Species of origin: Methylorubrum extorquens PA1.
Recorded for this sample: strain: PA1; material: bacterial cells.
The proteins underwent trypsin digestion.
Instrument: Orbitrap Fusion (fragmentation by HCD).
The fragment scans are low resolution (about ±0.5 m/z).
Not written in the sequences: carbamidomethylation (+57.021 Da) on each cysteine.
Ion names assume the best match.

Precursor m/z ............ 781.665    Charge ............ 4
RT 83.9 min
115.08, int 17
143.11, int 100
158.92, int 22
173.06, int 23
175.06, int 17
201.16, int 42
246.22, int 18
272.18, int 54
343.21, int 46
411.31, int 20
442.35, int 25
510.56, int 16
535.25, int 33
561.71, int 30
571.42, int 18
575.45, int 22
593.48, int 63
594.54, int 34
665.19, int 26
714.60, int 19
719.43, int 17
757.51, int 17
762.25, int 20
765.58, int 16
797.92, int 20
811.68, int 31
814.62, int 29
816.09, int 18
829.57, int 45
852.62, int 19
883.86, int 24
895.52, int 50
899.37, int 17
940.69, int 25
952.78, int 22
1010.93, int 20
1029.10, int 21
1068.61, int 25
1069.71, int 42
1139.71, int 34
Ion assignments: 175.06: y1+; 246.22: y2+; 593.48: y5+; 811.68: y7+; 940.69: y8+; 1068.61: y10+; 1139.71: y11+; 757.51: y15++; 719.43: y21+++; 143.11: b2+; 272.18: b3+; 343.21: b4+; 442.35: b5+; 571.42: b6+; 575.45: y5-H2O+; 765.58: b8-H2O+; 852.62: b9-H2O+; 115.08: a2+
Best match: AAEAVEIVSVVGEKDLSTSVAGAEFAPHLAR, 0.99
Monoisotopic mass: 3122.6248 Da; Intensity explained: 49%; Backbone bonds with an ion: 14 of 30; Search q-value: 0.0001; Neutral mass: 3122.631 Da; Residues whose order the peaks leave open: I7-V10, V11-L16, S17-V20, G22-A23, F25-A26, P27-L29